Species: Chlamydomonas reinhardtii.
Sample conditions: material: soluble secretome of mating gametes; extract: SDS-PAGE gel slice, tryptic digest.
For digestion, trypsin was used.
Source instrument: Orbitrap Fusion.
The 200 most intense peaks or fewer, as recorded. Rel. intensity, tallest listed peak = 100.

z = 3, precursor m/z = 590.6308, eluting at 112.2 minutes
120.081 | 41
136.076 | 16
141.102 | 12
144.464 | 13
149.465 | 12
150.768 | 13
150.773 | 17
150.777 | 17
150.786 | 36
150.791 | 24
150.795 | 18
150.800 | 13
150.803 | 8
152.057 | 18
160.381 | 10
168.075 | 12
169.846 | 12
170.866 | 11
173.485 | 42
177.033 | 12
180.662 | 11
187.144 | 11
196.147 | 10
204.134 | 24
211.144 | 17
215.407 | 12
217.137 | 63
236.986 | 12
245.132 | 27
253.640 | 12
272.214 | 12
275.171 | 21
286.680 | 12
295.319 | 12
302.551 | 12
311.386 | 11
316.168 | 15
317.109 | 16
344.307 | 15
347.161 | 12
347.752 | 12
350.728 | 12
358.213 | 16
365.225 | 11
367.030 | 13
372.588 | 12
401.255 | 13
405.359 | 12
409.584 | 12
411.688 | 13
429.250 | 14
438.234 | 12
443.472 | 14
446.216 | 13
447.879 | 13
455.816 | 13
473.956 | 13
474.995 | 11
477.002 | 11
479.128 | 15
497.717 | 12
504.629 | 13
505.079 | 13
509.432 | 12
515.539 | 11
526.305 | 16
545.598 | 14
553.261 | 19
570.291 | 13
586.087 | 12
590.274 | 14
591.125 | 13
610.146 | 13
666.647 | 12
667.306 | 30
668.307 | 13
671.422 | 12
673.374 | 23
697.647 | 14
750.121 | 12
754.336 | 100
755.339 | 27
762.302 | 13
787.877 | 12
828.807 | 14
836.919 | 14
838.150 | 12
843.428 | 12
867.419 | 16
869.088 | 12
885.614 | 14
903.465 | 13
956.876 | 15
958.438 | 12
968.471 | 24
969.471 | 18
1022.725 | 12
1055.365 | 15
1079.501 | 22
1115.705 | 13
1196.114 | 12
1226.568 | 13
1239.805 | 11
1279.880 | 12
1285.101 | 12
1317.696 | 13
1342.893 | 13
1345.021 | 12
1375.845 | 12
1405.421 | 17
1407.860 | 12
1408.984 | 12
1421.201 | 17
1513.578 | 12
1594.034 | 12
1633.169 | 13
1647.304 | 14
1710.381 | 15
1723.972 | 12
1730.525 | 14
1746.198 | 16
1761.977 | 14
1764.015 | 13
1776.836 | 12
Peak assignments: 754.336 -> y(7); 217.137 -> a(2); 120.081 -> immonium F; 667.306 -> y(6); 245.132 -> b(2); 755.339 -> y(7) isotope; 204.134 -> y(2); 968.471 -> y(9); 673.374 -> b(6); 1079.501 -> y(10)-H2O; 275.171 -> y(3); 553.261 -> y(5); 969.471 -> y(9) isotope; 526.305 -> b(5); 867.419 -> y(8); 317.109 -> internal SND; 136.076 -> immonium Y; 358.213 -> internal PLF; 316.168 -> b(3); 429.250 -> internal APLF; 1226.568 -> y(11)-H2O; 668.307 -> y(6) isotope; 903.465 -> b(8); 438.234 -> y(4)
Peptide matches: {"MIAPLFETLSNDYAGK": 0.99}
PTMs: none
Formula: C80H124N18O25S
Monoisotopic mass: 1768.8706 Da
Mass error: -0.0 ppm
Bonds covered: 12 of 15
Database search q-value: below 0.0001
Organism: Chlamydomonas reinhardtii